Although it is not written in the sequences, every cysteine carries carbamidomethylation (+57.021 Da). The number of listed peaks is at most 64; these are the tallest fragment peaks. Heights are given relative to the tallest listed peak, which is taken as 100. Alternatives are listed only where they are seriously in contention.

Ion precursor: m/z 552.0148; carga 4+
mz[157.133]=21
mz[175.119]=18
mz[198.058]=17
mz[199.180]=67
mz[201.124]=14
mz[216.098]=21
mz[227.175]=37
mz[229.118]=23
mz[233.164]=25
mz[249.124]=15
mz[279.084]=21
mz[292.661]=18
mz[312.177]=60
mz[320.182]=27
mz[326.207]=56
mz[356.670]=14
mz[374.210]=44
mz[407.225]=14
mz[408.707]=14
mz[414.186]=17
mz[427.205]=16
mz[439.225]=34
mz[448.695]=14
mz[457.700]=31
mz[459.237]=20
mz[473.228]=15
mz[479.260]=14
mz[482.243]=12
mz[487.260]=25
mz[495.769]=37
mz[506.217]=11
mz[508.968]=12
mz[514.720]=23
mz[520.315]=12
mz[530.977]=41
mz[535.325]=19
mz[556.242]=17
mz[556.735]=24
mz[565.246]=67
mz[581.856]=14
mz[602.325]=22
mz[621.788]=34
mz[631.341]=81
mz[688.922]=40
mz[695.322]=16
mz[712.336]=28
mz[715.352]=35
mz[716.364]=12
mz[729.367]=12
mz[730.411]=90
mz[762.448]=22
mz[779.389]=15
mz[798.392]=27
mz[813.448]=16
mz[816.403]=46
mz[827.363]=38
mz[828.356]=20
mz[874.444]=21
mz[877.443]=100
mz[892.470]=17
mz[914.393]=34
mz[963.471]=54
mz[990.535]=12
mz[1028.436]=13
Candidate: SGSRVPMTFITNSN[+0.9840]GEVDHR [99%]
Chemical formula: C91H145N29O33S | Precursor neutral mass: 2204.030 Da
Annotation: 175.12 y1, 292.66 b6++, 312.18 y2, 356.67 y6++, 408.71 b8++, 414.19 y7++, 427.21 y3, 448.70 y8-H2O++, 457.70 y8++, 473.23 b9-H2O++, 482.24 b9++, 487.26 b5, 514.72 y9++, 556.24 y10-H2O++, 556.74 y10-NH3++, 565.25 y10++, 621.79 y11++, 695.32 y12++, 712.34 y6, 715.35 b7, 798.39 b8-H2O, 816.40 b8, 827.36 y7, 914.39 y8, 963.47 b9, 1028.44 y9

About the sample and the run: Source organism: Homo sapiens. Protease for the digest: trypsin. The experiment used HCD for fragmentation.